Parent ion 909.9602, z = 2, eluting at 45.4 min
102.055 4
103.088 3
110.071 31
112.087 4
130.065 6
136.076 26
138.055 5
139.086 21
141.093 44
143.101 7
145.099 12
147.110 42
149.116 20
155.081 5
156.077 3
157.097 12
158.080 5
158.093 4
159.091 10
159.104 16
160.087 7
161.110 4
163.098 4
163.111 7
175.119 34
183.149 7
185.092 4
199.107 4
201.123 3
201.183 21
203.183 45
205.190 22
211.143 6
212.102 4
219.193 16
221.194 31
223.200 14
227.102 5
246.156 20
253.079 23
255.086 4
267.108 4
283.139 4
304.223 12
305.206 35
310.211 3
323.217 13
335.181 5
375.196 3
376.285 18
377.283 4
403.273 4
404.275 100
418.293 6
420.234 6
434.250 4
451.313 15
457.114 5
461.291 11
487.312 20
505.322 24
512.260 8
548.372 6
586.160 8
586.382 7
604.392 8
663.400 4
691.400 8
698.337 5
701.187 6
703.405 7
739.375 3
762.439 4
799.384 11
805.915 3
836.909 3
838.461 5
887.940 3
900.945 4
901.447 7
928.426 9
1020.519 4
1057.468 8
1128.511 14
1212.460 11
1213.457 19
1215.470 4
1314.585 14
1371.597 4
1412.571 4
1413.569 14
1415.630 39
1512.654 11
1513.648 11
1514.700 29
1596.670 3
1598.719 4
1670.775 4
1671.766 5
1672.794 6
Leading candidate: [iTRAQ8plex]-VTWAEETWHEAR
Reliability: almost certain
Alternatives: none close
Mods: an iTRAQ 8-plex tag on the N-terminus
Mass error: +3.0 ppm
Intensity explained: 35%
Bonds covered: 11 of 11
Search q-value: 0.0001
Precursor neutral mass: 1817.906 Da
Order not fixed by the main ion series: none
Ions assigned:
- 175.119: y1 +R
- 246.156: y2 +A
- 375.196: y3 +E
- 512.260: y4 +H
- 698.337: y5 +W
- 799.384: y6 +T
- 928.426: y7 +E
- 1057.468: y8 +E
- 1128.511: y9 +A
- 1314.585: y10 +W
- 1415.630: y11 +T
- 404.275: b1 +[iTRAQ8plex]-V
- 505.322: b2 +T
- 691.400: b3 +W
- 762.439: b4 +A
- 1020.519: b6 +EE
- 158.093: y1-NH3
- 487.312: b2-H2O
- 376.285: a1
- 663.400: a3
- 900.945: prec-H2O^2
- 901.447: prec-NH3^2
- 102.055: Imm-E
- 110.071: Imm-H
- 112.087: Imm-R-NH3
- 159.091: Imm-W

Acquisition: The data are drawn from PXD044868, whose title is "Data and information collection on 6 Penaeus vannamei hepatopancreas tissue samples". Derived from Penaeus vannamei. The proteins had been digested by trypsin. MS used: Q Exactive HF.